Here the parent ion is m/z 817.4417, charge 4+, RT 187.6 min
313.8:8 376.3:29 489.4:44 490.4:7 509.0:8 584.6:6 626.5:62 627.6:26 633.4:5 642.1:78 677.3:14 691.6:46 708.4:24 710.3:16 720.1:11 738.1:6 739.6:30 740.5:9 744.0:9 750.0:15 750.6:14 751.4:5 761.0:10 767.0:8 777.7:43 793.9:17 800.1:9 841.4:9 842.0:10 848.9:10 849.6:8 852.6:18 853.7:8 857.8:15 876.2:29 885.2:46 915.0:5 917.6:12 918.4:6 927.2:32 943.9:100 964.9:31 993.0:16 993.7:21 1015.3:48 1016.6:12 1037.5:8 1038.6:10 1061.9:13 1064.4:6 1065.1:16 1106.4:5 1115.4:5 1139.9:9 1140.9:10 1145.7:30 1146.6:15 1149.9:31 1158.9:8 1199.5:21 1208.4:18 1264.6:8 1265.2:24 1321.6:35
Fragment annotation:
- 313.8: y3^2
- 376.3: y1
- 489.4: y2
- 490.4: y2 isotope
- 509.0: b6^2
- 626.5: y3
- 627.6: y3 isotope
- 642.1: b8^2
- 691.6: b9^2
- 708.4: y17^3
- 720.1: b10^2
- 739.6: y4
- 740.5: y4 isotope
- 750.0: y11^2
- 777.7: b11^2
- 793.9: y12^2
- 841.4: b12^2
- 852.6: y5
- 853.7: y5 isotope
- 857.8: y13^2
- 885.2: b13^2
- 915.0: y14^2
- 917.6: b5
- 918.4: b5 isotope
- 927.2: y22^3 or b22^3
- 943.9: y15^2
- 964.9: b23^3
- 993.0: y16^2
- 1015.3: b15^2
- 1061.9: y17^2
- 1064.4: b16^2
- 1115.4: b17^2
- 1139.9: y8
- 1145.7: b7
- 1146.6: b7 isotope
- 1158.9: b18^2
- 1208.4: b19^2
- 1321.6: b21^2
Match: [+229.1629]-MQWQNVEHVGDQSPYVTSVILHIK[+229.1629] (very strong, 99%)
Modified residues: a TMT 6/10/11-plex tag on the N-terminus and a TMT 6/10/11-plex tag on K24 | Formula: C142[13C]8H234N36[15N]2O41S | Matched intensity: 74% | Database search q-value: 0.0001 | Measured neutral mass: 3265.738 Da

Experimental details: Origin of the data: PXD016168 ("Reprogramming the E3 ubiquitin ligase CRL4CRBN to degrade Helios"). Sample from Homo sapiens. Sample conditions: run type: fraction series; strain: Jurkat; material: cells; health: T-cell acute lymphoblastic leukemia cell line; time: 4 hours; tmt channels: vehicle (DMSO) x3, ALV1 1 µM, ALV2 1 µM; fraction: 8. Proteins were subjected to digestion with trypsin. The spectra come from Orbitrap Fusion Lumos, and fragmentation was by CID. Expect fragment mass errors of up to 0.5 m/z.